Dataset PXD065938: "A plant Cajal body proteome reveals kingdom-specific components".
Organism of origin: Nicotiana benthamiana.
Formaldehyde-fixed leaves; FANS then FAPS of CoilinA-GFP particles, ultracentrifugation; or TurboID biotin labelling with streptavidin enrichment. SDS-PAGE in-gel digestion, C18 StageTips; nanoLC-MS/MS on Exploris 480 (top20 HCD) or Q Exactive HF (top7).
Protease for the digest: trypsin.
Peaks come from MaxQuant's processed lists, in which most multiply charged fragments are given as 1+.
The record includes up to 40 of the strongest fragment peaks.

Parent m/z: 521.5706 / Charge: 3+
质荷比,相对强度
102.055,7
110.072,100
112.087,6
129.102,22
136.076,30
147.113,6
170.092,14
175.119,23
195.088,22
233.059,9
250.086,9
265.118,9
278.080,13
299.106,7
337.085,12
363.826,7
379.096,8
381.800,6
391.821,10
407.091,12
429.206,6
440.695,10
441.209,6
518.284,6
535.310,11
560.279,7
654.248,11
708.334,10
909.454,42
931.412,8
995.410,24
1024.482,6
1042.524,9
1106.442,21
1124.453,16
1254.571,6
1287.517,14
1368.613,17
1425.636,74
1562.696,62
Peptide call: HGNTEDGTSEGFRR
Confidence: high
Close rivals: none found
Modified residues: none; Chemical formula: C62H95N23O25; Backbone bonds with an ion: 7 of 13; Order not fixed by the main ion series: T4-E5, G7-E10, G11-R13
Fragment matches:
y1 175.119
y4 535.310
y8 909.454
y9 1024.482
y11 1254.571
y12 1368.613
y13 1425.636
b2 195.088
b6 654.248
y4-NH3 518.284
prec 1562.696
imm E 102.055
imm H 110.072
imm R-NH3 112.087